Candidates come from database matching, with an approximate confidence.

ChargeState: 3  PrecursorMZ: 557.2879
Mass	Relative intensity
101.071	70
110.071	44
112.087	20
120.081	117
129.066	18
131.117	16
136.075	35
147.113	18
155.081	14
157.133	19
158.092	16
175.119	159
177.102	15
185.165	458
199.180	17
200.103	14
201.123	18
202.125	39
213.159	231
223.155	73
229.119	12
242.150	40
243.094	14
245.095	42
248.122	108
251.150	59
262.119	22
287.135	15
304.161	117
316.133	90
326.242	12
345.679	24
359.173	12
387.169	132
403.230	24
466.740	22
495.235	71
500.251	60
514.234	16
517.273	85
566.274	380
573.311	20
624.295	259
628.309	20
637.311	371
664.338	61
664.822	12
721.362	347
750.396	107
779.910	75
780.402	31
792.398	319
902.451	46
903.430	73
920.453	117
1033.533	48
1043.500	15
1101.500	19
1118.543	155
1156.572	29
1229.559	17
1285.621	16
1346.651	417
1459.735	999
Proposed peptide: HIPM[Oxidation]AALQAGFNVER [near certain, 99%]
PTMs: oxidation on M4; Monoisotopic mass: 1668.8406 Da; Bonds covered: 12 of 14; Protein match: Vitellogenin 2 (vtg2, Q1MTC4); Protein's organism: Danio rerio
Peak identities:
mz,ion
101.071,Q immonium
110.071,H immonium
112.087,R-NH3 immonium
120.081,F immonium
129.066,internal AG
158.092,y1-NH3+
175.119,y1+
200.103,internal QA
201.123,internal VE-CO
223.155,a2+
229.119,internal VE
242.150,internal LQ
245.095,internal PM[Oxidation]
248.122,b4++
251.150,b2+
262.119,internal FN
287.135,y2-NH3+
304.161,y2+
316.133,internal PM[Oxidation]A
387.169,internal PM[Oxidation]AA
403.230,y3+
466.740,b9-NH3++
495.235,b4+
500.251,y4-NH3+
517.273,y4+
566.274,b5+
573.311,b6-CH4SO+
628.309,internal PM[Oxidation]AALQ
637.311,b6+
664.338,y5+
721.362,y6+
750.396,b7+
792.398,y7+
902.451,y8-H2O+
903.430,y8-NH3+
920.453,y8+
1033.533,y9+

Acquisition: Source organism: Danio rerio. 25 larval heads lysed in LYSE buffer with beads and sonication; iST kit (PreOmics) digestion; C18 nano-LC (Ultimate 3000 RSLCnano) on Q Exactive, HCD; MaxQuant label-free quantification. Sample details: material: larval heads. The protease used was trypsin. Acquired on Q Exactive. Charge deconvolution was applied to those fragments whose charge was readable.